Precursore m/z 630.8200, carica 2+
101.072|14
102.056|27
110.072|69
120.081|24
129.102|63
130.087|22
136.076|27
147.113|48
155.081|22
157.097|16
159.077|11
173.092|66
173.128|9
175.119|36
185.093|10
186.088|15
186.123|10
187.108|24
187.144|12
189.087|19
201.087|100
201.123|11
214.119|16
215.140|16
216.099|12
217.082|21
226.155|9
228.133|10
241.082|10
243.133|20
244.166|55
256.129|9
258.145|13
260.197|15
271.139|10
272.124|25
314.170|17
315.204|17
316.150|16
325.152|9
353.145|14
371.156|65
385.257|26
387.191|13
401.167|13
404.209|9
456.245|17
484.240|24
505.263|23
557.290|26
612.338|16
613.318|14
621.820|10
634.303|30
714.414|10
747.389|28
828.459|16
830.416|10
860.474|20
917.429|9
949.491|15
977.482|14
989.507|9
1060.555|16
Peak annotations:
ion	m/z
y1 +K	147.113
y4 +TQE	505.263
y5 +E	634.303
y6 +I	747.389
y7 +L	860.474
y8 +E	989.507
y9 +A	1060.555
b2 +AE	201.087
b3 +A	272.124
b4 +E	401.167
y1-H2O	129.102
y1-NH3	130.087
y2-H2O	258.145
y3-NH3	387.191
a2	173.092
p-H2O++	621.820
internal-AEL	314.170
Imm-Q	101.072
Imm-E	102.056
Shortlist: {"AEAELIETQEK": "high"}
Chemical formula: C53H89N13O22; Mass error: +0.7 ppm; Intensity explained: 40%; Cleavages seen: 7 of 10; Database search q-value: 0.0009

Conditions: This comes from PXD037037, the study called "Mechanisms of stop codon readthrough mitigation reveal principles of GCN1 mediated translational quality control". Species listed for the study: Caenorhabditis elegans and Homo sapiens. The digesting enzyme was trypsin. Instrument: Q Exactive HF, HCD.